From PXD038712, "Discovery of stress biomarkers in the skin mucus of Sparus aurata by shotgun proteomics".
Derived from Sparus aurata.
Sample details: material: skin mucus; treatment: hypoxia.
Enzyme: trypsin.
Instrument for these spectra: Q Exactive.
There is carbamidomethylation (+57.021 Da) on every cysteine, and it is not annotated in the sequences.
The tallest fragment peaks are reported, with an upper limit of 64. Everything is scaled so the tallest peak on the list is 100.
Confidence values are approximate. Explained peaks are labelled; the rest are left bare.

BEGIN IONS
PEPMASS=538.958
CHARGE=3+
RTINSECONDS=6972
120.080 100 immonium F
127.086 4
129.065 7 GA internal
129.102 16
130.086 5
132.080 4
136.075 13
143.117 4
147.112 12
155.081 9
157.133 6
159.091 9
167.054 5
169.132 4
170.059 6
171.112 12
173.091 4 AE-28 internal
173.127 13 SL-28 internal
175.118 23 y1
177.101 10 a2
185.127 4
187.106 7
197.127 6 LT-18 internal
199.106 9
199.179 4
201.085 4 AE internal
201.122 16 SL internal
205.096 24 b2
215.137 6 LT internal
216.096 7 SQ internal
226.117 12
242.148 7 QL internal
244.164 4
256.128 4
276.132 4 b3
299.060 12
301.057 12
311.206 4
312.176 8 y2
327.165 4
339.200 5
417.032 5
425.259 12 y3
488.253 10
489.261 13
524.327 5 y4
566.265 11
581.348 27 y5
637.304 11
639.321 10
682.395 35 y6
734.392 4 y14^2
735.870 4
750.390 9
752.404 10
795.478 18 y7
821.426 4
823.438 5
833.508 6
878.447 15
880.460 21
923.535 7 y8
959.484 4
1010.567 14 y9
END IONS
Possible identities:
#1 FGAESLSQLTGVLHR - 0.99
PTMs: none
Chemical formula: C71H115N21O22
Theoretical neutral mass: 1613.8526 Da
Intensity explained: 52%
Cleavages seen: 12 of 14
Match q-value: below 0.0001
Precursor neutral mass: 1613.852 Da